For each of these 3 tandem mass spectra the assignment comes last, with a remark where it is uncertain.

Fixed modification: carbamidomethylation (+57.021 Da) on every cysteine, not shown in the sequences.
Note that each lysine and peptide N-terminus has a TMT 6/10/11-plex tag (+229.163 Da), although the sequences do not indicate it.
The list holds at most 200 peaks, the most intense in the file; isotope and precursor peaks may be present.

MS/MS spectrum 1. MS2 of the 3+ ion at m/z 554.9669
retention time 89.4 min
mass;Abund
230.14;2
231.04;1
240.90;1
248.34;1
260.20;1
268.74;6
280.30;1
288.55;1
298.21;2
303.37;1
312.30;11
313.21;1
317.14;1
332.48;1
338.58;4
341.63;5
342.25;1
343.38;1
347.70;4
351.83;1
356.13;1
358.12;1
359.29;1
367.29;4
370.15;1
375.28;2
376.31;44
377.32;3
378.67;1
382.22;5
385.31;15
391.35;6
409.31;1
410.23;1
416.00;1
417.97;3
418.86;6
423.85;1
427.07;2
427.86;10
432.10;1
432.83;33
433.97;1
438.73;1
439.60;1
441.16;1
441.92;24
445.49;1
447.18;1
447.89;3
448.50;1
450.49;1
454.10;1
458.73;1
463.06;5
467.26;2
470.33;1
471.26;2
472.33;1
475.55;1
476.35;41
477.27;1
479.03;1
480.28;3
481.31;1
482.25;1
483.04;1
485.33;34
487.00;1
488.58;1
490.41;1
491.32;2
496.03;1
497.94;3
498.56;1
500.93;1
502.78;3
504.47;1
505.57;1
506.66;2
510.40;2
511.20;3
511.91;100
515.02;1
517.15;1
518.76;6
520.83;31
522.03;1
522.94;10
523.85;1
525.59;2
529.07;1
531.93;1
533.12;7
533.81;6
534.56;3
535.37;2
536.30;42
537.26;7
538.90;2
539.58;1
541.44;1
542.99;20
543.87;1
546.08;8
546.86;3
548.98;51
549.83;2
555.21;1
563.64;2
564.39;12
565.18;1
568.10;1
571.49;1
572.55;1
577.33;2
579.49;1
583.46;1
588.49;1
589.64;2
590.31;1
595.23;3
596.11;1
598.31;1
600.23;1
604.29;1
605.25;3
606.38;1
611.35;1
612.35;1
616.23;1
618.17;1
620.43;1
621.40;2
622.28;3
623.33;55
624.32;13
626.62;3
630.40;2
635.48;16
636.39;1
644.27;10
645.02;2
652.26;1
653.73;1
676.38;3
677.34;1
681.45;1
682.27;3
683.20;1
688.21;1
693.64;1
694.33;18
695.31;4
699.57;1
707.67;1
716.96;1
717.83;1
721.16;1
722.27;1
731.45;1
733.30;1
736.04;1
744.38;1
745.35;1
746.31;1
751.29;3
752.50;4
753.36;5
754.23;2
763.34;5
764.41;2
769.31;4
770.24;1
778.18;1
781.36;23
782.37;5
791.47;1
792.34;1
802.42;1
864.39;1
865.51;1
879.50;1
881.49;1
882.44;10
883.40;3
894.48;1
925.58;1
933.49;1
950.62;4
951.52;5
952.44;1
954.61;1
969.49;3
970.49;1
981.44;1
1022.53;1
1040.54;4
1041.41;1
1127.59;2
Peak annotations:
312.30: y3++
376.31: y1
377.32: y1 isotope
385.31: b5++
391.35: y5++
432.83: b6-H2O++
441.92: b6++
447.89: y6++
476.35: b7-H2O++
480.28: b2
481.31: b2 isotope
485.33: b7++
511.91: b8-H2O++
520.83: b8++
536.30: y2
537.26: y2 isotope
548.98: parent-H2O+++
564.39: b9++
595.23: b3
596.11: b3 isotope
605.25: y3-H2O
606.38: y3-H2O isotope
623.33: y3
624.32: y3 isotope
635.48: b10-H2O++
644.27: b10++
676.38: y4-H2O
677.34: y4-H2O isotope
682.27: b4
683.20: b4 isotope
694.33: y4
695.31: y4 isotope
769.31: b5
770.24: b5 isotope
781.36: y5
782.37: y5 isotope
882.44: b6
883.40: b6 isotope
951.52: b7-H2O
952.44: b7-H2O isotope
969.49: b7
970.49: b7 isotope
1040.54: b8
1041.41: b8 isotope
Leading candidate: IHDSSLSASCK
Probability: 99%
Mass error: -1.4 ppm; Intensity explained: 70%; Protein: Prosaposin (Psap, P10960); Taxon: Rattus norvegicus; Measured neutral mass: 1661.879 Da; Order not shown by the fragments: I1-H2

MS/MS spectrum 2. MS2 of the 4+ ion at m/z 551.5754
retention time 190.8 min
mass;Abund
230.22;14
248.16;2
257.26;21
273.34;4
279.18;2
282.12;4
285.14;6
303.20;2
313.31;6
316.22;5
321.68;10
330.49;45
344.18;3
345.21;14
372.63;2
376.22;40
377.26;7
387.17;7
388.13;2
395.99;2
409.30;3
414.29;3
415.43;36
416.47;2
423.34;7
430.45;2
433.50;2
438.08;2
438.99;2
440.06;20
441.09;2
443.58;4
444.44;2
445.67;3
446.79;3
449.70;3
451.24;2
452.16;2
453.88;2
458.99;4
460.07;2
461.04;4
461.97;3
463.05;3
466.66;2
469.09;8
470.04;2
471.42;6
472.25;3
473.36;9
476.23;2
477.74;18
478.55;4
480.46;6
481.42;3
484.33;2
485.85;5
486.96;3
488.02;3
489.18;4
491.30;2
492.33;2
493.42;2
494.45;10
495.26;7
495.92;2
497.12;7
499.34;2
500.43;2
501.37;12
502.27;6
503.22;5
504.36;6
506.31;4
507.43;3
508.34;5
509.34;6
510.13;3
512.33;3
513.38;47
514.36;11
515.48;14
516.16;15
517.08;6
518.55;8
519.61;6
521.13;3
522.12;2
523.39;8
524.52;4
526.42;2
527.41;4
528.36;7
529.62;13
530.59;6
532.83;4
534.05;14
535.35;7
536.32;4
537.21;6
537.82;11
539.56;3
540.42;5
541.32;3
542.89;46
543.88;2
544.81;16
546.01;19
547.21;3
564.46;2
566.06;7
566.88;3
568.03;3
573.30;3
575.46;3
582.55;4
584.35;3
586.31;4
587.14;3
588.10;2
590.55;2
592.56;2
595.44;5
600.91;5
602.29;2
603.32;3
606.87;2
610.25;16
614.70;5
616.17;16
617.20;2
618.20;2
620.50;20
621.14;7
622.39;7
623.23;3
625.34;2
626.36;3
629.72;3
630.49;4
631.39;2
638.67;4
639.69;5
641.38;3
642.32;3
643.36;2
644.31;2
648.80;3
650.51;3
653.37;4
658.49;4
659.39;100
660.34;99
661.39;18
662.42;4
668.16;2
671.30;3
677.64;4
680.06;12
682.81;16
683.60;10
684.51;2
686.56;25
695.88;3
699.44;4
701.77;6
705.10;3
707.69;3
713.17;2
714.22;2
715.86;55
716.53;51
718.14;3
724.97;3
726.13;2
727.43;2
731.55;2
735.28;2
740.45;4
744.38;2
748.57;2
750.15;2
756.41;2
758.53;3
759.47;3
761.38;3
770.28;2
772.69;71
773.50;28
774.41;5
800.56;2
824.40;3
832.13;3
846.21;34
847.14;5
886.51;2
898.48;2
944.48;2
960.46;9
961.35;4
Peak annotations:
230.22: b2++
257.26: y2++
345.21: b1
376.22: y1
377.26: y1 isotope
415.43: y6+++
513.38: y2
514.36: y2 isotope
610.25: b11+++
620.50: y11+++
659.39: b4 or b7++
660.34: y3
661.39: y3 isotope
680.06: y7++
715.86: b8++
772.69: b9++
773.50: y4
774.41: y4 isotope
846.21: b10++
886.51: y5
960.46: b6
961.35: b6 isotope
Leading candidate: N(deam)NSLWDKLIFHK
Probability: 80%
Alternatives: NN(deam)SLWDKLIFHK 15%
The doubt is over which residue is modified.
Protein: Long-chain-fatty-acid--CoA ligase 1 (Acsl1, P18163); Taxon: Rattus norvegicus; Measured neutral mass: 2202.272 Da

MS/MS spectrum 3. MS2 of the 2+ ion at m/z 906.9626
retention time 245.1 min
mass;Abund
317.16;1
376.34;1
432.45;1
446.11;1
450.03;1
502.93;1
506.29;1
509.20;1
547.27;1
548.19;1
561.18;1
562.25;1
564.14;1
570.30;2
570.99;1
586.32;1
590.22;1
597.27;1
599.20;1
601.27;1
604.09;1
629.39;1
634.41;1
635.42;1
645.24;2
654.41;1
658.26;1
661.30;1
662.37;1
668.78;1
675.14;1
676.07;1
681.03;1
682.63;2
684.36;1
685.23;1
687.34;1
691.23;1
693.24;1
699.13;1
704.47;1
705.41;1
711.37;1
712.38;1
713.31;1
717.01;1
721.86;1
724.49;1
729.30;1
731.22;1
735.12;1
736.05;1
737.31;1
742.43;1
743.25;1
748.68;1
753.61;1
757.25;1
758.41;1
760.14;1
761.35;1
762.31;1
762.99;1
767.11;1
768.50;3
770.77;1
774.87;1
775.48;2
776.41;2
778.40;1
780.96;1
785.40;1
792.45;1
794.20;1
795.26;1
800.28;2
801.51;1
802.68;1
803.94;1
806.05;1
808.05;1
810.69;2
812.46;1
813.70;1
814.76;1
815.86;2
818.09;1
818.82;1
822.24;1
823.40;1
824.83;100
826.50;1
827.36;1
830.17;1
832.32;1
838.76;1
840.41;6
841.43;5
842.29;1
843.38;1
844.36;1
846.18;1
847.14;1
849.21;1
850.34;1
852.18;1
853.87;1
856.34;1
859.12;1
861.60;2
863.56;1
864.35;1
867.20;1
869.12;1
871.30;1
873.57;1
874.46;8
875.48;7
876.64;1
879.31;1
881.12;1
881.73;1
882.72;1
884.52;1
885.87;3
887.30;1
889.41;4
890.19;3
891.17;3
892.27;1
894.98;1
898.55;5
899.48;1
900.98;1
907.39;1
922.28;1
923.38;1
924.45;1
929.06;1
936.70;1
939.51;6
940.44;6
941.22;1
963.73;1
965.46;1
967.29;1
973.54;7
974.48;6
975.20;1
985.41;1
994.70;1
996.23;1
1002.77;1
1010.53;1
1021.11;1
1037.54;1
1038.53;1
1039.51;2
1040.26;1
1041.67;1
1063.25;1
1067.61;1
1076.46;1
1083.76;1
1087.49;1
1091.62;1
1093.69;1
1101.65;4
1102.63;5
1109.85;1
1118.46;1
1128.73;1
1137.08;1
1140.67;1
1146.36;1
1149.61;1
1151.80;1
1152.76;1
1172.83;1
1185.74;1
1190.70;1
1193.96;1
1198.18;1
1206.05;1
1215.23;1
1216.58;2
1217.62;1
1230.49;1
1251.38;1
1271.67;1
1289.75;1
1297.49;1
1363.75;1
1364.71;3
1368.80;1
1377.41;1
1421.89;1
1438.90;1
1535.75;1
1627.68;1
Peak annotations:
840.41: y7
874.46: b6
939.51: y8
973.54: b7
1101.65: b8
Leading candidate: SEDTLVVQDFGNIF
Probability: 99%
Mass error: -2.1 ppm; Intensity explained: 10%; Measured neutral mass: 1811.911 Da; Order not shown by the fragments: S1-V6, D9-F14

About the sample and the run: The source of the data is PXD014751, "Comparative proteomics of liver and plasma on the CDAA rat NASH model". Sample: Rattus norvegicus. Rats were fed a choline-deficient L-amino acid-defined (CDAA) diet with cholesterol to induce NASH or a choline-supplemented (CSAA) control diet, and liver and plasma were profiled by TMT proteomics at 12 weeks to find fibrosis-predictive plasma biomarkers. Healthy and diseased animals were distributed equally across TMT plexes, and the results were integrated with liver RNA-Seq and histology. Sample details: strain: Han Wistar (RjHan:WI); time: 12 weeks on diet; diet: CDAA and CSAA animals mixed in one TMT plex. Proteolytic enzyme: trypsin. Peptides were fragmented with CID and the spectra were recorded on Orbitrap Fusion Lumos. Fragment masses are of low resolution, good to about 0.5 m/z.